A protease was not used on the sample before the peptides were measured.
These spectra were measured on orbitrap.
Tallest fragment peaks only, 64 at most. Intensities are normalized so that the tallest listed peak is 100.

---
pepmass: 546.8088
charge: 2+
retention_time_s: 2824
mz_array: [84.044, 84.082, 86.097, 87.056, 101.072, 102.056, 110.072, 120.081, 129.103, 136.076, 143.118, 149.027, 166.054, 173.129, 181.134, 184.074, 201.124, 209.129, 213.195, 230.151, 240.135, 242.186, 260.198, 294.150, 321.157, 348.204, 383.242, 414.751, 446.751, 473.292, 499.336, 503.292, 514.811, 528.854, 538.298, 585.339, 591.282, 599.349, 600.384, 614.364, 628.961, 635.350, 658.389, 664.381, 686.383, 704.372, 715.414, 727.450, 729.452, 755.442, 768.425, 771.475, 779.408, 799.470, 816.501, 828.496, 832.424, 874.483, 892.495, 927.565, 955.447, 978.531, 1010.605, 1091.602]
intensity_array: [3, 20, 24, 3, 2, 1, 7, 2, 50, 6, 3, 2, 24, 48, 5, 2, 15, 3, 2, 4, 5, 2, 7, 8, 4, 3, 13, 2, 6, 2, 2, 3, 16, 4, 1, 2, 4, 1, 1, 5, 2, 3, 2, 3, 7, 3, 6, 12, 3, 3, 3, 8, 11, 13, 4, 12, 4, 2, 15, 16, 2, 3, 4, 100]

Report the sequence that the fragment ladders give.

The neutral mass of the precursor (m/z 546.8088, 2+) is 1091.603 Da.

The y ladder begins at 19.018 (water plus a proton) and is read from the C-terminus:
y1 166.054: +147.036 = M(+15.99)
y2 294.150: +128.096 = K
y(n) 664.381: +370.231 = an unresolved gap
y(n) 779.408: +115.027 = D
y(n) 892.495: +113.087 = L/I
The whole peptide (MH+) lies 200.12 above the last y ion, matching tentatively L/I + S, or T + V, order unknown

b ions: N-terminus first, starting mass one proton (1.007):
b2 201.124: +200.117 = tentatively L/I + S, or T + V, order unknown
b(n) 585.339: +384.215 = an unresolved gap
b(n) 686.383: +101.044 = T
b(n) 799.470: +113.087 = L/I
b(n) 927.565: +128.095 = K
Last b ion to MH+ minus water: 147.03 = M(+15.99)

b 585.339 plus y 664.381 differs from the neutral mass plus two protons by 156.10 = R

From these steps alone: <200.117>LDRTLKM[Oxidation]. L is written for L/I.

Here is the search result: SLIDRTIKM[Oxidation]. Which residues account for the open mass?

SL accounts for the 200.117 gap (calc. 200.116).
The peptide's calculated mass is 1091.601 Da.

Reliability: 99%
Fragment assignments:
166.05 y(1)+
294.15 y(2)+
664.38 y(5)+
779.41 y(6)+
892.50 y(7)+
446.75 y(7)++
503.29 y(8)++
201.12 b(2)+
585.34 b(5)+
686.38 b(6)+
799.47 b(7)+
927.57 b(8)+
102.06 y(1)-CH4SO+
230.15 y(2)-CH4SO+
600.38 y(5)-CH4SO+
715.41 y(6)-CH4SO+
828.50 y(7)-CH4SO+
874.48 y(7)-H2O+
414.75 y(7)-CH4SO++
173.13 a(2)+
658.39 a(6)+
771.48 a(7)+
514.81 parent-CH4SO++
538.30 parent-NH3++
499.34 int RTIK
84.08 imm. K-NH3
86.10 imm. L/I